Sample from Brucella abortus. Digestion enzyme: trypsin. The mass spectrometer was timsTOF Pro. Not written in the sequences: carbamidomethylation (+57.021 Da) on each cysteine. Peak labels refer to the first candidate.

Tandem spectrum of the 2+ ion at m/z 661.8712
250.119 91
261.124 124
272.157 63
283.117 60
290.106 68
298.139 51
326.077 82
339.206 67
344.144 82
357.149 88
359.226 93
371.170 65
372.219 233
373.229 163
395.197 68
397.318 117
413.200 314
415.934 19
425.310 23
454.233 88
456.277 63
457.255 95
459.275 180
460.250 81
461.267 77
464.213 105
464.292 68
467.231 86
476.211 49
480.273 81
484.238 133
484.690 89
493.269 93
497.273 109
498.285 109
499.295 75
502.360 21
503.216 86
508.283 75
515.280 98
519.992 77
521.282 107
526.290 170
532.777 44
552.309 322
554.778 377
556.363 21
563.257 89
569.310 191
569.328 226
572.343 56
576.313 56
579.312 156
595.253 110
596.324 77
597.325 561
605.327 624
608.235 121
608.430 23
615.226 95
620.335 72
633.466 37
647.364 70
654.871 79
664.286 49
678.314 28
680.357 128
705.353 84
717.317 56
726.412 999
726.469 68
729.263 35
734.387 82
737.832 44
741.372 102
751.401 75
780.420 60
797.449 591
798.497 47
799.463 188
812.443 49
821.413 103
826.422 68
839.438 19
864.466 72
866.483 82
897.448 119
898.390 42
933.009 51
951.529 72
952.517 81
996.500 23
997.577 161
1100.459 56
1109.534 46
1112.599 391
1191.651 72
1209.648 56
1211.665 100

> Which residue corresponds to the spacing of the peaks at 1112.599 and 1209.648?
A gap of 97.049 fits proline (P), residue mass 97.053.

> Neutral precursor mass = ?
Multiplying (m/z − 1.00728) by 2 gives a neutral mass of 1321.728 Da.

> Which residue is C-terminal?
K, lysine.

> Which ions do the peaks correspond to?
372.219 = y3 | 572.343 = y5 | 726.412 = y7 | 797.449 = y8 | 997.577 = y10 | 499.295 = y10++ | 1112.599 = y11 | 1209.648 = y12 | 605.327 = y12++ | 413.200 = b4 | 526.290 = b5 | 597.325 = b6 | 751.401 = b8 | 864.466 = b9 | 951.529 = b10 | 780.420 = y8-NH3 | 1191.651 = y12-H2O | 596.324 = y12-H2O++ | 395.197 = b4-H2O | 508.283 = b5-H2O | 579.312 = b6-H2O | 569.328 = a6 | 484.238 = PDSIA internal

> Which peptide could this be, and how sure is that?
LPDSIAPGLSPQK
Confidence: 99%

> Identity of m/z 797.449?
m/z 797.449, ion y8, the last 8 residues (APGLSPQK), charge 1+.

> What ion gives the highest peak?
The identity of the m/z 726.412 peak is y7: the last 7 residues (PGLSPQK), charge 1+.

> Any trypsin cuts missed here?
Zero missed sites.

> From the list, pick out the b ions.
b4, b5, b6, b8, b9 and b10.